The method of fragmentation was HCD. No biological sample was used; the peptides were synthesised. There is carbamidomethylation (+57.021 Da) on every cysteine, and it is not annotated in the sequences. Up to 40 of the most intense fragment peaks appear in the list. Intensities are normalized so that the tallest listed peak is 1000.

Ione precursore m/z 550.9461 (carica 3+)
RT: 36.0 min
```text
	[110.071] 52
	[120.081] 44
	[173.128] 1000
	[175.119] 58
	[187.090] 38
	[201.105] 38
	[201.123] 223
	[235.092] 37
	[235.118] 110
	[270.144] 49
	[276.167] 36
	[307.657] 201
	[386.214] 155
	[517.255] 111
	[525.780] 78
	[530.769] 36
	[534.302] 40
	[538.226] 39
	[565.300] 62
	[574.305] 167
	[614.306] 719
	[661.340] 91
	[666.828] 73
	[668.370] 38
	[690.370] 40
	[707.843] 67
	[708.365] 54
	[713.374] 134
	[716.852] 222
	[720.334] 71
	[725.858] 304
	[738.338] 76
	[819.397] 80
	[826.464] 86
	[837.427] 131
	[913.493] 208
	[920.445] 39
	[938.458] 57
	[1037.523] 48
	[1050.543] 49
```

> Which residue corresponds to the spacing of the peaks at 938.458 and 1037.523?
Observed difference: 99.065. Matching residue: valine (V). Residue mass: 99.068.

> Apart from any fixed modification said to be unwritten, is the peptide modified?
None.

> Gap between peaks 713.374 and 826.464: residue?
Observed 113.090, residue mass 113.084, matched to leucine or isoleucine (L/I).

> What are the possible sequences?
SLESSPHSLVPMGPGR
Conf.: almost certain, 99%
Other contenders: none close

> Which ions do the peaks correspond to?
175.119	y1
386.214	y4
517.255	y5
614.306	y6
307.657	y6^2
713.374	y7
826.464	y8
913.493	y9
1050.543	y10
525.780	y10^2
574.305	y11^2
661.340	y13^2
725.858	y14^2
201.123	b2
738.338	b7
938.458	b9
1037.523	b10
565.300	y11-H2O^2
716.852	y14-H2O^2
720.334	b7-H2O
920.445	b9-H2O
173.128	a2
235.118	internal-PH
534.302	internal-PHSLV
110.071	immonium H

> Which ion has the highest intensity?
What appears at m/z 173.128 is a2, namely the first 2 residues (SL), charge 1+, minus CO.